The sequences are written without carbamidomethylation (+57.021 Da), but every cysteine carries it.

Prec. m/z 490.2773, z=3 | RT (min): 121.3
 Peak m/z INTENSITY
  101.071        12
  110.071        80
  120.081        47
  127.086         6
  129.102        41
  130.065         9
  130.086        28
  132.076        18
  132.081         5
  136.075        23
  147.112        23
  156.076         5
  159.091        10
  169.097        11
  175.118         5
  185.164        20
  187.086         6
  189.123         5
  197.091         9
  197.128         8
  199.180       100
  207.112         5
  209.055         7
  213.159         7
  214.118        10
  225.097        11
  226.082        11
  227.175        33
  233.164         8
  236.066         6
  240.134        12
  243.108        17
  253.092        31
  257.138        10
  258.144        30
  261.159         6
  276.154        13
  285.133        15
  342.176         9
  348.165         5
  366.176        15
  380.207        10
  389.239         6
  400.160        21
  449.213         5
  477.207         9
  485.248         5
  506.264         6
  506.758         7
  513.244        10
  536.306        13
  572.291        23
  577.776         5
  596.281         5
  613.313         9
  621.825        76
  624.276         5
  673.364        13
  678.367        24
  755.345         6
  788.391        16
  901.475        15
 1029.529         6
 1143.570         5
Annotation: {"101.071": "imm. Q", "110.071": "imm. H", "120.081": "imm. F", "129.102": "y1-H2O", "130.086": "y1-NH3", "147.112": "y1", "185.164": "int. LV-CO", "199.180": "a2", "213.159": "int. LV", "214.118": "int. VN", "225.097": "int. DH-CO", "227.175": "b2", "233.164": "int. FI-CO", "243.108": "int. NQ", "253.092": "int. DH", "257.138": "int. HF-CO", "258.144": "y2-H2O", "261.159": "int. FI", "276.154": "y2", "285.133": "int. HF", "342.176": "int. VNQ", "366.176": "int. LDH", "389.239": "y3", "400.160": "int. DHF", "506.264": "y8-H2O^2", "506.758": "y8-NH3^2", "513.244": "int. LDHF", "536.306": "y4", "572.291": "y9^2", "613.313": "y10-NH3^2", "621.825": "y10^2", "673.364": "y5", "678.367": "y11^2", "788.391": "y6", "901.475": "y7", "1029.529": "y8", "1143.570": "y9"}
Candidate peptides:
#1 LLVNQLDHFIEK | secure, 99%
PTMs: none | Formula: C68H109N17O19 | Calculated monoisotopic mass: 1467.8086 Da | Mass error: +1.0 ppm | Intensity explained: 79% | Bond coverage: 11 of 11 | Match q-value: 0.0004 | Protein: BMA-SPP-10 (bma-spp-10, A0A1U7F3L5) | Position in protein: 87-98 | Taxon: Brugia malayi

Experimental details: Sample origin: Brugia malayi. The study maps N-linked glycosylation sites across the proteome of the filarial parasite Brugia malayi at three host stages: adult female worms, adult male worms and microfilariae. Tryptic peptides were deglycosylated with PNGase F in 18O water, either without enrichment (total) or after Fbs1-GYR enrichment of N-glycopeptides. Each stage sample was a pooled lysate analysed in technical triplicate. Recorded for this sample: material: microfilariae; time: microfilariae; treatment: PNGase F deglycosylation in 18O water; extract: total tryptic peptides (no enrichment). Digestion: trypsin. Fragmentation by HCD; spectra measured on Q Exactive.